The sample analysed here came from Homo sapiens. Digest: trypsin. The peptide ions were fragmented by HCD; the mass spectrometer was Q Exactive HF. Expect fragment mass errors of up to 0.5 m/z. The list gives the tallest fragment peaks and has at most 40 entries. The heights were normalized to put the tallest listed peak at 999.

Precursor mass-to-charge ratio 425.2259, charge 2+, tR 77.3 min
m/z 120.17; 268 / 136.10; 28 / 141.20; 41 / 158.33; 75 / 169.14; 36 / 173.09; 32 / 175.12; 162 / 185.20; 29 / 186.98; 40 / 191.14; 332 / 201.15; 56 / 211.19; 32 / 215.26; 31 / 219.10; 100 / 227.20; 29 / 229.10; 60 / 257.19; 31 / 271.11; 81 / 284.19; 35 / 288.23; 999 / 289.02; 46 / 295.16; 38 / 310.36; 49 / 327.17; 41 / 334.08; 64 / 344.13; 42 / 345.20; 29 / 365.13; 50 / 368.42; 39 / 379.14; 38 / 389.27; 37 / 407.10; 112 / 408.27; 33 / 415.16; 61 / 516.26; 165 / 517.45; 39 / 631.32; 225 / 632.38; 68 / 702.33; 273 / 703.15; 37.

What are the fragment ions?
- y1 +R, 175.12
- y2 +L, 288.23
- y4 +LD, 516.26
- y5 +D, 631.32
- y6 +A, 702.33
- b2 +FA, 219.10
- b3 +D, 334.08
- y2-NH3, 271.11
- b2-H2O, 201.15
- a2, 191.14
- y4 13C, 517.45
- y5 13C, 632.38
- y6 13C, 703.15

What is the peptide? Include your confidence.
FADLDLR (probable) / AFDVLER (outside chance)

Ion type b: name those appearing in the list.
b2 and b3.

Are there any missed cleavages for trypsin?
Zero missed sites.

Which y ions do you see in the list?
y1, y2, y4, y5 and y6.